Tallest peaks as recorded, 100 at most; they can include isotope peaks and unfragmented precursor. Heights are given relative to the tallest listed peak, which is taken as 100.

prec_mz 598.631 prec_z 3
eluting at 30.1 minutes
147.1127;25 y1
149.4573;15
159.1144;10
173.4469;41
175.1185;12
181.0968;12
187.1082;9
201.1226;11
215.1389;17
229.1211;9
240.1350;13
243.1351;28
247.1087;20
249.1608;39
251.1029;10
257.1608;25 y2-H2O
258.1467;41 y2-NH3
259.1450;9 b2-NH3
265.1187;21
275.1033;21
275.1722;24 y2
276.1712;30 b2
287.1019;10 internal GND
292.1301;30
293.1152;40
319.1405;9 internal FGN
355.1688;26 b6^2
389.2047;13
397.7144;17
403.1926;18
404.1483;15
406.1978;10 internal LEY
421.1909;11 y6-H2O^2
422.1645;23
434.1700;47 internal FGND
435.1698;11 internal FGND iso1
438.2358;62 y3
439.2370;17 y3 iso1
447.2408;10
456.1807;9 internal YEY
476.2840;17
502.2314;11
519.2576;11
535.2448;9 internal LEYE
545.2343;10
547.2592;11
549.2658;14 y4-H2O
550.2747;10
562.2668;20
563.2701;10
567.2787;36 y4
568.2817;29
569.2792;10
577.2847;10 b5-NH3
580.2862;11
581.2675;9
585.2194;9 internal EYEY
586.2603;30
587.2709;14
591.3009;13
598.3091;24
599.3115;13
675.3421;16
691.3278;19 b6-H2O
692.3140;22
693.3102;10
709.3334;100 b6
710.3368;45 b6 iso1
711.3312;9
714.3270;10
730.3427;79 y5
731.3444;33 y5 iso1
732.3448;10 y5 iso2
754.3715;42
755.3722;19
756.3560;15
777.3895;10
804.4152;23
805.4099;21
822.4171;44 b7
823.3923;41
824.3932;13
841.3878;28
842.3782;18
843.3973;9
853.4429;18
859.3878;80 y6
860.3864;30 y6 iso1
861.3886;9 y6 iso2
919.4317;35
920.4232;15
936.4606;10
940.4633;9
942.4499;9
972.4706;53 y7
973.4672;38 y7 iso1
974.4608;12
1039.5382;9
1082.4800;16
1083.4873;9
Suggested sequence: FKFGNDILEYEYQK (0.99)
Modified residues: none
Formula: C85H120N18O25
Calculated mass: 1792.8672 Da
Matched intensity: 46%
Bonds covered: 9 of 13
Protein: Putative phage tail component domain protein (HMPREF0397_1336, D5RDQ1)
Residues: 95-108
Taxon: Fusobacterium nucleatum

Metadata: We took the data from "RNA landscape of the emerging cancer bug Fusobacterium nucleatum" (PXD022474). The biological material was derived from Fusobacterium nucleatum subsp. nucleatum ATCC 23726. Conditions of this sample: strain: ATCC 23726. Protein cleavage by trypsin. Acquisition: HCD on Orbitrap Fusion.